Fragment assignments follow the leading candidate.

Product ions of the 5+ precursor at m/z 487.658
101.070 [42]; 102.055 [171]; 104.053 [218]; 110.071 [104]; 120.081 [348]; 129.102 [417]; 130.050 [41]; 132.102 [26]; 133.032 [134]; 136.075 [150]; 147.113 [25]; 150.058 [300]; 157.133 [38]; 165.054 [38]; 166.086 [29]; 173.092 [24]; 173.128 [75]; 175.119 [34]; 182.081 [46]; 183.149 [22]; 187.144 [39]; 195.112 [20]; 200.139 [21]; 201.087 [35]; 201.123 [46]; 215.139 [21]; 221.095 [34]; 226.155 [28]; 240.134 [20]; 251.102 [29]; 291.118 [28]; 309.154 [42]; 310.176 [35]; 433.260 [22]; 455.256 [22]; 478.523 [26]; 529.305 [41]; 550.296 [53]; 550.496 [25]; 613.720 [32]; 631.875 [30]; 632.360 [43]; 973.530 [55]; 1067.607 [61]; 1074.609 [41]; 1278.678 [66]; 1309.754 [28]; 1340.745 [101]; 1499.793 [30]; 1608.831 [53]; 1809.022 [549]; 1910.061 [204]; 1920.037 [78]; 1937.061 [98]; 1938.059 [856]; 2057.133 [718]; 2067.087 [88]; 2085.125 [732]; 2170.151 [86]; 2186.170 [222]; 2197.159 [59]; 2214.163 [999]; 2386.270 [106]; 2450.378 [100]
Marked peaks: 101.07: immonium Q, 102.06: immonium E, 104.05: immonium M, 120.08: immonium F, 150.06: y1, 173.09: int(EA-CO), 187.14: a2, 201.09: int(EA), 215.14: b2, 221.10: y2, 1067.61: b9, 1809.02: b15, 1910.06: a16, 1920.04: b16-H2O, 1938.06: b16, 2057.13: a17, 2085.13: b17, 2186.17: a18, 2197.16: b18-NH3, 2214.16: b18
Likeliest peptide: TLRQIRQGNTKQRIDEFEAM
Probability correct: 90%
Mods: none | Molecular formula: C102H172N34O33S | Calculated monoisotopic mass: 2433.2547 Da | Bonds covered: 7 of 19 | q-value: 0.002

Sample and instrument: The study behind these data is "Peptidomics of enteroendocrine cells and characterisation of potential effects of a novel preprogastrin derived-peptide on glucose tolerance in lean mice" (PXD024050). Sample origin: Mus musculus. Enzyme: none (no digestion step). Instrument | Q Exactive.